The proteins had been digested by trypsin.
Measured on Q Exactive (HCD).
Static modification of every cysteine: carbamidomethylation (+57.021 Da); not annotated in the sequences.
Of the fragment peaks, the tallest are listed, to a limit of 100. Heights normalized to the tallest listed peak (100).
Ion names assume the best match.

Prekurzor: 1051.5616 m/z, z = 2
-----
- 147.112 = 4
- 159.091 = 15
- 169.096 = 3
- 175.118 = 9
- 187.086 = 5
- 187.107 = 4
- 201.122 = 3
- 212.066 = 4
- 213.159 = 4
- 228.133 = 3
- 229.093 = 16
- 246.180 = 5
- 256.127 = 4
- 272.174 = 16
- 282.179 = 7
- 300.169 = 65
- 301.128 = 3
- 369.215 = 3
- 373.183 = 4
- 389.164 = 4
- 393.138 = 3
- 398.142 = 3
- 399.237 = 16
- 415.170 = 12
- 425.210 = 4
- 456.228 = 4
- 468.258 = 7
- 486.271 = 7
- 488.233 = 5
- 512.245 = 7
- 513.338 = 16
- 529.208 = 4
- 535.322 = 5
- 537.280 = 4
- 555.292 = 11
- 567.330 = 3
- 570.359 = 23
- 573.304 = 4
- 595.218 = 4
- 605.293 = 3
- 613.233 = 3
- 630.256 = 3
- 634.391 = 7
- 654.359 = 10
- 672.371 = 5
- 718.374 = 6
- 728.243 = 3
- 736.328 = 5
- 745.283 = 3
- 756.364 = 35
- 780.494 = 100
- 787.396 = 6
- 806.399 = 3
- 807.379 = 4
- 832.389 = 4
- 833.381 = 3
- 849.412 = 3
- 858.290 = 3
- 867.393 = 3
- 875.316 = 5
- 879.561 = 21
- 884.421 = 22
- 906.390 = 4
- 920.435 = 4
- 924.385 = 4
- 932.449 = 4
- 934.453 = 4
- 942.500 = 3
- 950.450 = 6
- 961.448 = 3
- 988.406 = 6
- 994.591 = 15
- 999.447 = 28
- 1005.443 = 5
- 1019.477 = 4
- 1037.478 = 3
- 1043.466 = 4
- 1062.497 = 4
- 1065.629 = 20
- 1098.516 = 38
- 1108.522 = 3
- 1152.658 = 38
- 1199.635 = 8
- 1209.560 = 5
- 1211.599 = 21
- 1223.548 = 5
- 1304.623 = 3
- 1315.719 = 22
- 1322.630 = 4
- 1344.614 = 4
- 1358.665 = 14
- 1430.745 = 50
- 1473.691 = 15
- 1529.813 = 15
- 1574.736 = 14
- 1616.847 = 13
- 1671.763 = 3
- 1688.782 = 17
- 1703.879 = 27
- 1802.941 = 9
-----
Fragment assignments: y1 = 147.112, y2 = 246.180, y5 = 513.338, y6 = 570.359, y8 = 780.494, y9 = 879.561, y10 = 994.591, y11 = 1065.629, y12 = 1152.658, y13 = 1315.719, y14 = 1430.745, y15 = 1529.813, y16 = 1616.847, y17 = 1703.879, y18 = 1802.941, b2 = 300.169, b3 = 399.237, b4 = 486.271, b5 = 573.304, b6 = 672.371, b7 = 787.396, b8 = 950.450, b10 = 1108.522, b11 = 1223.548, b12 = 1322.630, b4-H2O = 468.258, b5-H2O = 555.292, b6-H2O = 654.359, b8-H2O = 932.449, b9-H2O = 1019.477, b12-H2O = 1304.623, a2 = 272.174, internal-VS-H2O = 169.096, internal-VS = 187.107, internal-IV = 213.159, internal-WVS = 373.183, internal-SSVD = 389.164, internal-PLGPGI = 535.322, W immonium = 159.091
Peptide call: LWVSSVDYSADVPLGPGIVK
Match confidence: 99%
Theoretical neutral mass: 2101.1096 Da | Precursor error: -0.4 ppm | Neutral mass: 2101.109 Da | Stretches of unproven order: L1-W2, P13-L14, P16-I18